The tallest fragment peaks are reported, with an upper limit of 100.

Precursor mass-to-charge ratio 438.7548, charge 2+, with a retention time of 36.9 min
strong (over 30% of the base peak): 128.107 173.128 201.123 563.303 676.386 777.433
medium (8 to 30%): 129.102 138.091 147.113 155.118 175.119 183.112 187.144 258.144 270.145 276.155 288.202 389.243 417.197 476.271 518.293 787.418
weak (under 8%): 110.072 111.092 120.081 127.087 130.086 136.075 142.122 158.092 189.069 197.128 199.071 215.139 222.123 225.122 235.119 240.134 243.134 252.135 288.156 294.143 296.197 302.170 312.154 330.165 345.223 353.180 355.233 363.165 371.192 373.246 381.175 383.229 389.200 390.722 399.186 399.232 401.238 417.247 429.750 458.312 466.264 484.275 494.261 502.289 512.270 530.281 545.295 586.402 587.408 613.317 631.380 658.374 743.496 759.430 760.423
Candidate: VTISSIEK, 99%
PTMs: none
Chemical formula: C38H69N9O14
Theoretical neutral mass: 875.4964 Da
Backbone bonds with an ion: 7 of 7
Taxon: Homo sapiens
Order taken from the database: none
Peak annotations: 147.113 y1, 276.155 y2, 389.243 y3, 476.271 y4, 563.303 y5, 676.386 y6, 777.433 y7, 201.123 b2, 401.238 b4, 129.102 y1-H2O, 130.086 y1-NH3, 258.144 y2-H2O, 545.295 y5-H2O, 658.374 y6-H2O, 759.430 y7-H2O, 183.112 b2-H2O, 296.197 b3-H2O, 383.229 b4-H2O, 173.128 a2, 373.246 a4, 429.750 precursor-H2O^2+, 187.144 int(TI-CO), 197.128 int(TI-H2O), 215.139 int(TI), 225.122 int(IE-H2O), 243.134 int(IE), 270.145 int(ISS-H2O), 288.156 int(ISS), 302.170 int(TIS), 312.154 int(SIE-H2O), 330.165 int(SIE), 389.200 int(TISS), 417.197 int(SSIE)

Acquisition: Sample origin: Homo sapiens. Method used for fragmentation: HCD.